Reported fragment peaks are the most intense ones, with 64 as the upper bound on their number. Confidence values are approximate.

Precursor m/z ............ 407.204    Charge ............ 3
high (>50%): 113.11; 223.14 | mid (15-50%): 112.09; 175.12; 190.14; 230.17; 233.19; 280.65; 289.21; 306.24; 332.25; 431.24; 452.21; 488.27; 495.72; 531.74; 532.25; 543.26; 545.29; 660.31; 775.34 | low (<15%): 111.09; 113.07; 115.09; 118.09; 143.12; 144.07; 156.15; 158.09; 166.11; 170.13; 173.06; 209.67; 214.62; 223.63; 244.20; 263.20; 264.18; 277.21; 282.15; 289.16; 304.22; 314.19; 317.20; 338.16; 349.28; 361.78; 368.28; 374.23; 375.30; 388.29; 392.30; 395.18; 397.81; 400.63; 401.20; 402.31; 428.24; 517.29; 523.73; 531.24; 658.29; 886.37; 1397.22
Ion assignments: 112.09 = R-NH3 immonium; 158.09 = y1-NH3; 166.11 = y2^2+; 173.06 = internal-GN[Deamidated]; 175.12 = y1; 214.62 = y3-NH3^2+; 223.14 = y3^2+; 230.17 = tag ion; 280.65 = y4^2+; 314.19 = y2-NH3; 317.20 = b1; 338.16 = y5^2+; 374.23 = b2; 395.18 = y7^2+; 401.20 = parent-H2O^3+; 428.24 = y3-NH3; 431.24 = b3; 452.21 = y9^2+; 488.27 = b4; 517.29 = a5; 543.26 = y4-NH3; 545.29 = b5; 658.29 = y5-NH3; 660.31 = b6; 775.34 = b7; 886.37 = y9-NH3
ID: [TMT6plex]-SGGGGN[Deamidated]DNRR (secure)
Mods: a TMT 6/10/11-plex tag on the N-terminus and deamidation on N6
Matched intensity: 52%
Backbone bonds with an ion: 9 of 9
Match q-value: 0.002
Order taken from the database: none

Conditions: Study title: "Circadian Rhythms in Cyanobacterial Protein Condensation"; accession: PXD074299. Sample from Synechococcus elongatus PCC 7942 = FACHB-805. Experimental condition: strain: PCC 7942; time: dawn; extract: insoluble pellet fraction. The sample was digested using trypsin. For these measurements the instrument was Orbitrap Fusion Lumos and fragmentation was done by HCD.